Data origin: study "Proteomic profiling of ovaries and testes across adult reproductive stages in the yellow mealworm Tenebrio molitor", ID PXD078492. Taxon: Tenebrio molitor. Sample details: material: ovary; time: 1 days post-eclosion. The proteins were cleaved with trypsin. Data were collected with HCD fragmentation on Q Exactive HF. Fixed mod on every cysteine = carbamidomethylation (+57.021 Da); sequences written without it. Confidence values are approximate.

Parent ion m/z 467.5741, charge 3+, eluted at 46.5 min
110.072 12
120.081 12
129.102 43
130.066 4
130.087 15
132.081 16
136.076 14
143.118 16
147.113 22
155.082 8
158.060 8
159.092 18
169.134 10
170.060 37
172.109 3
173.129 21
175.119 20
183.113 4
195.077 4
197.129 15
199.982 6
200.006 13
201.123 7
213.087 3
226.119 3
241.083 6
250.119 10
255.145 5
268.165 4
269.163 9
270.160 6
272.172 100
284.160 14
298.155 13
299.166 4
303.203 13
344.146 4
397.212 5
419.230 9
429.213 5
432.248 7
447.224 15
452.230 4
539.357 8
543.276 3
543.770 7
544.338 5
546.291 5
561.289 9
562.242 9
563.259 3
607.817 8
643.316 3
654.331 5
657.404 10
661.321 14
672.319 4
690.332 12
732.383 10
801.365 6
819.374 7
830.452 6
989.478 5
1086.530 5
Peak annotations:
147.11 y1 +K
303.20 y3 +GV
432.25 y4 +E
561.29 y5 +E
690.33 y6 +E
819.37 y7 +E
989.48 y9 +GL
1086.53 y10 +P
543.77 y10++
607.82 y11++ +K
129.10 y1-H2O
130.09 y1-NH3
543.28 y5-H2O
672.32 y6-H2O
801.37 y7-H2O
298.16 b2-NH3
452.23 b4-NH3
268.17 internal PGL
397.21 internal PGLE
159.09 imm W
Call: WKPGLEEEEGVK [99%]
Mods: none; Mass error: +1.5 ppm; Bonds covered: 9 of 11; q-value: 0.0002; Organism: Tenebrio molitor; Precursor neutral mass: 1399.700 Da